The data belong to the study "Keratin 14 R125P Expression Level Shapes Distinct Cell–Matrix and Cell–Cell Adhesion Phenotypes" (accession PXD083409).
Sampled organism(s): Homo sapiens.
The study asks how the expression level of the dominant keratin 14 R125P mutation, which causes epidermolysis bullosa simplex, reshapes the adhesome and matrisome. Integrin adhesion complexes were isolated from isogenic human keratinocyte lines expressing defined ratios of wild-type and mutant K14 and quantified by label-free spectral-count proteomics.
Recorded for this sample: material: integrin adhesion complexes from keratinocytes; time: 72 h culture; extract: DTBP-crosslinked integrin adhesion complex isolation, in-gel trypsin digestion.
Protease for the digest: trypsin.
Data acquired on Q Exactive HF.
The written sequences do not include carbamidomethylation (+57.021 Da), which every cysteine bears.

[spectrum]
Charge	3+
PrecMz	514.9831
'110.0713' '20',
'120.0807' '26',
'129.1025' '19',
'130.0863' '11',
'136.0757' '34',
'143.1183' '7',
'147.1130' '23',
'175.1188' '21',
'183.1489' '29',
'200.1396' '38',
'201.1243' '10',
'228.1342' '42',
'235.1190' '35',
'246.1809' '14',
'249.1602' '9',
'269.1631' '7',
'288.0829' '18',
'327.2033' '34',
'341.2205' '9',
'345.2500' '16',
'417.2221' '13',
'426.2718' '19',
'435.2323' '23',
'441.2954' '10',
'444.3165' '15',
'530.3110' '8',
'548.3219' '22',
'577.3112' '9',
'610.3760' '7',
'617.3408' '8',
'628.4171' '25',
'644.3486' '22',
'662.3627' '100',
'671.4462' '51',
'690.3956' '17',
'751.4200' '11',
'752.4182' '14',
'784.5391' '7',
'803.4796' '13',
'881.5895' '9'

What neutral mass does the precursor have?
It is 1541.927 Da, since (m/z − 1.00728) × 3 gives that value.

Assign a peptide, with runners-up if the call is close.
HPSILNPINIVVVK 0.99

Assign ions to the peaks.
110.07,immonium H
129.10,y1-H2O
130.09,y1-NH3
147.11,y1
200.14,int LN-CO
201.12,int SI
228.13,int LN
235.12,b2
246.18,y2
327.20,int NIV
341.22,int ILN
345.25,y3
417.22,b4-H2O
426.27,int NIVV
435.23,b4
441.30,y8++
444.32,y4
530.31,b5-H2O
548.32,b5
644.35,b6-H2O
662.36,b6
671.45,y6
881.59,y8

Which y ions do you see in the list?
y1, y2, y3, y4, y6 and y8.

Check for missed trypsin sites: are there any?
It has none.